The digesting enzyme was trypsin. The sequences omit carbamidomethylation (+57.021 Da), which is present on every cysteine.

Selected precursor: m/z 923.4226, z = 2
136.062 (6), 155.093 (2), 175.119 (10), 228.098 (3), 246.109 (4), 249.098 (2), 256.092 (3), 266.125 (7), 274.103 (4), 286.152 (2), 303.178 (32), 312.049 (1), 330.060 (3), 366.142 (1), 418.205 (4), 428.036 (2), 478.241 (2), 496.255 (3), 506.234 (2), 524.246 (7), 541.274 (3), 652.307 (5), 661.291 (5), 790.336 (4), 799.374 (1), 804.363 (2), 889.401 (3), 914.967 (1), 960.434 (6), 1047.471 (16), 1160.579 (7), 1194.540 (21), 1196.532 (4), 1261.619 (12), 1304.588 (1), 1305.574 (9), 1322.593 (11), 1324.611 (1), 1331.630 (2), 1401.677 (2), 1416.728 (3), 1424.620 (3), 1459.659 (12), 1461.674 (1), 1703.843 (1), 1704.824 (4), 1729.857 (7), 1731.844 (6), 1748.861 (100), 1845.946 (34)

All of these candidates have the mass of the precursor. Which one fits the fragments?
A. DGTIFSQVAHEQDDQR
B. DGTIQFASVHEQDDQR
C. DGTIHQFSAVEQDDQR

The answer is C. b and y ions matched: 7 for A, 7 for B and 15 for C.

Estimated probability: 0.99
Fragment annotation:
- 175.119: y1
- 303.178: y2
- 418.205: y3
- 661.291: y5
- 790.336: y6
- 889.401: y7
- 960.434: y8
- 1047.471: y9
- 1194.540: y10
- 1322.593: y11
- 1459.659: y12
- 274.103: b3
- 524.246: b5
- 652.307: b6
- 799.374: b7
- 286.152: y2-NH3
- 1304.588: y11-H2O
- 1305.574: y11-NH3
- 256.092: b3-H2O
- 506.234: b5-H2O
- 246.109: a3
- 496.255: a5
- 266.125: HQ internal